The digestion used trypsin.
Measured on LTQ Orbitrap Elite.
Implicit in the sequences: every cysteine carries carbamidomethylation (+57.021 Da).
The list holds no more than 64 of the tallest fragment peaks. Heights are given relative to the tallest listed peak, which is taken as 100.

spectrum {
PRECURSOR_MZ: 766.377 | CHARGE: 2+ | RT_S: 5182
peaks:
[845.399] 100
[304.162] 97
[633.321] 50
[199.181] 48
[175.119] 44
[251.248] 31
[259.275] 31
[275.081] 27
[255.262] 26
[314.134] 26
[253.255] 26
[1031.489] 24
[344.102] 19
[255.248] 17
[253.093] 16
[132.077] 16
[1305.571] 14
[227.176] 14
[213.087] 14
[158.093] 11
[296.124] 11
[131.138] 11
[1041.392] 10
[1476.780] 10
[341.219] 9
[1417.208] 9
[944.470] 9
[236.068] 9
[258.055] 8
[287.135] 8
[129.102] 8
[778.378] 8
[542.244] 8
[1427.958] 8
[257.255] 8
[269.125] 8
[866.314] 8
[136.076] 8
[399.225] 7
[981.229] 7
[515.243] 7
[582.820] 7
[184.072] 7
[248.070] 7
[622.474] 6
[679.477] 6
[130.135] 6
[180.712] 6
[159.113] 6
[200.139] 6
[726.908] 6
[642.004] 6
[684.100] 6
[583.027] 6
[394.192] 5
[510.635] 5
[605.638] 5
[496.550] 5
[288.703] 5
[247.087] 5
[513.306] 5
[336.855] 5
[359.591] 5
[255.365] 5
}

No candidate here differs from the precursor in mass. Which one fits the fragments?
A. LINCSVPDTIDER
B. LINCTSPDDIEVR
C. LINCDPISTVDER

Answer: A
b and y ions with a match: 8 for A, 5 for B and 6 for C.

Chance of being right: 99%
Fragment annotation: 175.12 -> y1 | 304.16 -> y2 | 633.32 -> y5 | 845.40 -> y7 | 944.47 -> y8 | 1305.57 -> y11 | 227.18 -> b2 | 341.22 -> b3 | 158.09 -> y1-NH3 | 287.14 -> y2-NH3 | 515.24 -> y4-NH3 | 199.18 -> a2 | 213.09 -> int(PD) | 247.09 -> int(NC-CO) | 248.07 -> int(CS) | 275.08 -> int(NC) | 296.12 -> int(PDT-H2O) | 314.13 -> int(PDT) | 542.24 -> int(PDTID)